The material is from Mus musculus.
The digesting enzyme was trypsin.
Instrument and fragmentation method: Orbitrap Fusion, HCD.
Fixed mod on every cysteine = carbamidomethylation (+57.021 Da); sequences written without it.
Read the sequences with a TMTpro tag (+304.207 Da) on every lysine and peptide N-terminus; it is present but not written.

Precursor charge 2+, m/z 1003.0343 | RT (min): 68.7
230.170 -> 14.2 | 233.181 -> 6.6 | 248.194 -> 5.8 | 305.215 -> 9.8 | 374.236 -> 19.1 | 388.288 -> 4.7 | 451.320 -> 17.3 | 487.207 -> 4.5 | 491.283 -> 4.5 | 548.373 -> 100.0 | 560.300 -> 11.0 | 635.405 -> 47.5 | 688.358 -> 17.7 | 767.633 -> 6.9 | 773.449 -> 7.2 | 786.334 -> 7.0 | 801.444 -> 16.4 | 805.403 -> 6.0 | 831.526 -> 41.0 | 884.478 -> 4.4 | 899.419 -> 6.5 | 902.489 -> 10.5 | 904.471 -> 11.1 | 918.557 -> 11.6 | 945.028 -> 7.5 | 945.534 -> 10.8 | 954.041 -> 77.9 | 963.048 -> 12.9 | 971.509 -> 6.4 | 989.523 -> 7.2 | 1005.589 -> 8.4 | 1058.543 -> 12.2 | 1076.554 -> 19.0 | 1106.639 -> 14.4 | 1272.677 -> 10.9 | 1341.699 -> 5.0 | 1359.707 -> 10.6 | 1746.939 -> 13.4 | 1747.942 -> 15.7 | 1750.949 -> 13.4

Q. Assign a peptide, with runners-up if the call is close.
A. {"S(+79.97)GEQITSSPVSPK": 0.99}

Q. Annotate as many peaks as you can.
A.
y1	451.320
y2	548.373
y3	635.405
y5	831.526
y6	918.557
y7	1005.589
y8	1106.639
b4	786.334
b5	899.419
b3-H3PO4	560.300
b4-H3PO4	688.358
b5-H3PO4	801.444
b6-H3PO4	902.489
b7-H3PO4	989.523
b8-H3PO4	1076.554
b10-H3PO4	1272.677
b11-H3PO4	1359.707
parent-H3PO4++	954.041
whole tag	305.215

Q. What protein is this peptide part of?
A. Inositol hexakisphosphate and diphosphoinositol-pentakisphosphate kinase (Ppip5k2, E9Q9J4), residues 1005 to 1017.